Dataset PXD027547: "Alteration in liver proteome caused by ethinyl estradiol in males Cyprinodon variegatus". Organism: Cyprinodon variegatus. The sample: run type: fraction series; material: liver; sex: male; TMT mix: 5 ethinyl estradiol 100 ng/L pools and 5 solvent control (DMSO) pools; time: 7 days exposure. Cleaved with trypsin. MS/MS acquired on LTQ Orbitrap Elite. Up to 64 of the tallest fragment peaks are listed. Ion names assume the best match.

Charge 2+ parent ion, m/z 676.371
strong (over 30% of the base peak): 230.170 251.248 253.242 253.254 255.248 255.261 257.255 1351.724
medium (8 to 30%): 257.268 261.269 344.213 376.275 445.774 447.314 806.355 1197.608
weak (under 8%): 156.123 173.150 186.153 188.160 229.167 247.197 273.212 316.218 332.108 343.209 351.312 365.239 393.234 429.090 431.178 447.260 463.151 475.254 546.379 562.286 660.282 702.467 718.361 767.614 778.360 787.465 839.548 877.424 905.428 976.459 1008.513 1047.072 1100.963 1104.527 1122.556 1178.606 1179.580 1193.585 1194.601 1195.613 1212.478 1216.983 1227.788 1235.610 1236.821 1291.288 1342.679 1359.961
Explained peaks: {"376.275": "y1 +K[+229.1629]", "447.314": "y2 +A", "546.379": "y3 +V", "1008.513": "y7", "344.213": "b1 +[+229.1629]-N", "475.254": "b2 +M", "562.286": "b3 +S", "806.355": "b5 +DE", "905.428": "b6 +V", "976.459": "b7 +A", "660.282": "b4-17", "316.218": "a1", "447.260": "a2", "778.360": "a5", "877.424": "a6", "1351.724": "p", "230.170": "cleaved tag"}
Suggested sequence: [+229.1629]-NMSDEVAK[+229.1629], highly likely
Modified residues: a TMT 6/10/11-plex tag on the N-terminus and a TMT 6/10/11-plex tag on K8
Formula: C51[13C]8H100N12[15N]2O19S
Bonds covered: 6 of 7
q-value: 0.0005
Protein match: ATP synthase-coupling factor 6, mitochondrial (A0A3Q2EEA9)
Taxon: Cyprinodon variegatus
Neutral mass: 1350.727 Da
Order not shown by the fragments: D4-E5